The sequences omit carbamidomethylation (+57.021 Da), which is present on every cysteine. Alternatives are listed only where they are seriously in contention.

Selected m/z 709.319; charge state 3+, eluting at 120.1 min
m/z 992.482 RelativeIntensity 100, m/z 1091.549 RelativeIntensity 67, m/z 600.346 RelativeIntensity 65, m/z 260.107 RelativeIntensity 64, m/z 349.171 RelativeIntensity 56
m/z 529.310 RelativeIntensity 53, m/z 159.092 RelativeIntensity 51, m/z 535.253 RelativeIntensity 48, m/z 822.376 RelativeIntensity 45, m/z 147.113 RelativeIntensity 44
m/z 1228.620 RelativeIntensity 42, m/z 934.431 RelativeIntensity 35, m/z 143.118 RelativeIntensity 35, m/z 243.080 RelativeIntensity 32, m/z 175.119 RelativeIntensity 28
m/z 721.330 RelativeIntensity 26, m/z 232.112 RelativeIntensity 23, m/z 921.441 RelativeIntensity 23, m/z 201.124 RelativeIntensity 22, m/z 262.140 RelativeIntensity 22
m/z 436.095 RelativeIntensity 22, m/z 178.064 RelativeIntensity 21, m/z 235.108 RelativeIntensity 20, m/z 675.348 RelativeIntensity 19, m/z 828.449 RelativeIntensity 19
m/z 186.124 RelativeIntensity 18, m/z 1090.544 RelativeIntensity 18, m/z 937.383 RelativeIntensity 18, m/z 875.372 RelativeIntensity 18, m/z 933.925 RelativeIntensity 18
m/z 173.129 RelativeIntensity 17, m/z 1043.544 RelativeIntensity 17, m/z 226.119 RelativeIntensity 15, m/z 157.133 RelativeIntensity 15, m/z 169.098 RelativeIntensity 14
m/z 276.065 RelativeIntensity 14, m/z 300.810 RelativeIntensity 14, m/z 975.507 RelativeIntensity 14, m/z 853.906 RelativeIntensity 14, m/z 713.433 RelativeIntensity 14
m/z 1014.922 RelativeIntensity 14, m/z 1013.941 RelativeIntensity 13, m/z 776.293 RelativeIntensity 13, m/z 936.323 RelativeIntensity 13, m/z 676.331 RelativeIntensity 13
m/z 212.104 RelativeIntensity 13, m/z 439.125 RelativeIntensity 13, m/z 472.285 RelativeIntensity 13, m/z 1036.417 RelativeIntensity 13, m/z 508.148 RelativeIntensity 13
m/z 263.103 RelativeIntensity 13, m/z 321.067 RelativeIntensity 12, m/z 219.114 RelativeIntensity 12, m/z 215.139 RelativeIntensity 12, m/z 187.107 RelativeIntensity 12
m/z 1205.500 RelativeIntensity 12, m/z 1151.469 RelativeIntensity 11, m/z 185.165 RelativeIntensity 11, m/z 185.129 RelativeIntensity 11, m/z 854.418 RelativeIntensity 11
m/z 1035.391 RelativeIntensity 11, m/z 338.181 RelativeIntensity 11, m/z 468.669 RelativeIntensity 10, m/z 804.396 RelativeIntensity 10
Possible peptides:
1) VCCDYSLHVAVTWWSDK	secure
Theoretical neutral mass: 2124.9397 Da | Explained intensity: 55% | Protein match: Dihydropyrimidinase (Dpys, Q63150) | Protein positions: 125-141 | Protein's organism: Rattus norvegicus | Residues whose order the peaks leave open: D4-L7
Labelled peaks:
m/z 992.482 RelativeIntensity 100 annotation y8+, m/z 1091.549 RelativeIntensity 67 annotation y9+, m/z 600.346 RelativeIntensity 65 annotation n/a, m/z 260.107 RelativeIntensity 64 annotation b2+, m/z 349.171 RelativeIntensity 56 annotation y3+
m/z 529.310 RelativeIntensity 53 annotation n/a, m/z 159.092 RelativeIntensity 51 annotation imm(W), m/z 535.253 RelativeIntensity 48 annotation y4+, m/z 822.376 RelativeIntensity 45 annotation y6+, m/z 147.113 RelativeIntensity 44 annotation y1+
m/z 1228.620 RelativeIntensity 42 annotation y10+, m/z 934.431 RelativeIntensity 35 annotation y15++ isotope, m/z 143.118 RelativeIntensity 35 annotation n/a, m/z 243.080 RelativeIntensity 32 annotation n/a, m/z 175.119 RelativeIntensity 28 annotation n/a
m/z 721.330 RelativeIntensity 26 annotation y5+, m/z 232.112 RelativeIntensity 23 annotation a2+, m/z 921.441 RelativeIntensity 23 annotation y7+, m/z 201.124 RelativeIntensity 22 annotation internal SL, m/z 262.140 RelativeIntensity 22 annotation y2+
m/z 436.095 RelativeIntensity 22 annotation internal CCD, m/z 178.064 RelativeIntensity 21 annotation n/a, m/z 235.108 RelativeIntensity 20 annotation n/a, m/z 675.348 RelativeIntensity 19 annotation n/a, m/z 828.449 RelativeIntensity 19 annotation n/a
m/z 186.124 RelativeIntensity 18 annotation n/a, m/z 1090.544 RelativeIntensity 18 annotation n/a, m/z 937.383 RelativeIntensity 18 annotation n/a, m/z 875.372 RelativeIntensity 18 annotation n/a, m/z 933.925 RelativeIntensity 18 annotation y15++
m/z 173.129 RelativeIntensity 17 annotation internal SL-CO, m/z 1043.544 RelativeIntensity 17 annotation n/a, m/z 226.119 RelativeIntensity 15 annotation n/a, m/z 157.133 RelativeIntensity 15 annotation n/a, m/z 169.098 RelativeIntensity 14 annotation n/a
m/z 276.065 RelativeIntensity 14 annotation internal CD, m/z 300.810 RelativeIntensity 14 annotation n/a, m/z 975.507 RelativeIntensity 14 annotation n/a, m/z 853.906 RelativeIntensity 14 annotation y14++, m/z 713.433 RelativeIntensity 14 annotation n/a
m/z 1014.922 RelativeIntensity 14 annotation n/a, m/z 1013.941 RelativeIntensity 13 annotation y16++, m/z 776.293 RelativeIntensity 13 annotation n/a, m/z 936.323 RelativeIntensity 13 annotation n/a, m/z 676.331 RelativeIntensity 13 annotation n/a
m/z 212.104 RelativeIntensity 13 annotation n/a, m/z 439.125 RelativeIntensity 13 annotation internal CDY, m/z 472.285 RelativeIntensity 13 annotation n/a, m/z 1036.417 RelativeIntensity 13 annotation n/a, m/z 508.148 RelativeIntensity 13 annotation n/a
m/z 263.103 RelativeIntensity 13 annotation n/a, m/z 321.067 RelativeIntensity 12 annotation internal CC, m/z 219.114 RelativeIntensity 12 annotation n/a, m/z 215.139 RelativeIntensity 12 annotation n/a, m/z 187.107 RelativeIntensity 12 annotation n/a
m/z 1205.500 RelativeIntensity 12 annotation b10+, m/z 1151.469 RelativeIntensity 11 annotation n/a, m/z 185.165 RelativeIntensity 11 annotation n/a, m/z 185.129 RelativeIntensity 11 annotation n/a, m/z 854.418 RelativeIntensity 11 annotation n/a
m/z 1035.391 RelativeIntensity 11 annotation b8+, m/z 338.181 RelativeIntensity 11 annotation internal SLH, m/z 468.669 RelativeIntensity 10 annotation n/a, m/z 804.396 RelativeIntensity 10 annotation n/a

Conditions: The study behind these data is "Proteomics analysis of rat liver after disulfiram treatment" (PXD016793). The specimen is from Rattus norvegicus. Conditions of this sample: strain: Sprague-Dawley; material: liver; treatment: disulfiram; dose: 100 mg/kg body weight; medium: standard diet; time: 12 weeks. The enzyme used for digestion was trypsin. Instrument: Q Exactive, HCD.